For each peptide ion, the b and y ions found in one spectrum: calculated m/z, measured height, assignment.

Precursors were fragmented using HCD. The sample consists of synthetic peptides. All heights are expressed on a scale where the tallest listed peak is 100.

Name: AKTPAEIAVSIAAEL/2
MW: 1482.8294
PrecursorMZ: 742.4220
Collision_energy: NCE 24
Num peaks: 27
132.102 24 y1
200.139 18 b2
261.145 55 y2
301.187 13 b3
332.182 33 y3
403.219 35 y4
469.277 6 b5
484.774 7 b10^2
516.303 17 y5
541.316 13 b11^2
576.835 53 b12^2
598.320 17 b6
603.335 50 y6
612.353 55 b13^2
676.875 100 b14^2
702.403 13 y7
711.404 52 b7
773.440 22 y8
782.441 27 b8
881.509 73 b9
886.524 10 y9
968.541 29 b10
1081.625 46 b11
1152.662 58 b12
1183.657 8 y12
1223.699 73 b13
1352.742 10 b14

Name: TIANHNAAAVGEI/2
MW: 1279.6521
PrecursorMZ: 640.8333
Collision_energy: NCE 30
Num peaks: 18
132.102 26 y1
215.139 7 b2
261.145 9 y2
286.176 6 b3
318.166 16 y3
397.201 9 b8^2
417.234 10 y4
432.720 23 b9^2
482.254 5 b10^2
510.765 8 b11^2
537.278 7 b5
651.321 11 b6
722.358 14 b7
793.395 41 b8
864.432 100 b9
963.501 61 b10
1020.522 31 b11
1149.565 19 b12

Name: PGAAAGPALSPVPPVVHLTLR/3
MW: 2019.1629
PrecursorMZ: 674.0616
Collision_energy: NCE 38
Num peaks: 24
155.081 33 b2
175.119 29 y1
226.119 36 b3
288.203 6 y2
297.156 33 b4
320.200 7 y5^2
368.193 17 b5
369.735 7 y6^2
389.251 5 y3
419.269 5 y7^2
425.214 20 b6
467.795 43 y8^2
502.335 11 y4
516.322 100 y9^2
593.304 37 b8
639.394 27 y5
706.388 13 b9
738.462 19 y6
793.420 23 b10
837.531 7 y7
934.583 57 y8
989.541 16 b12
1031.636 82 y9
1227.757 14 y11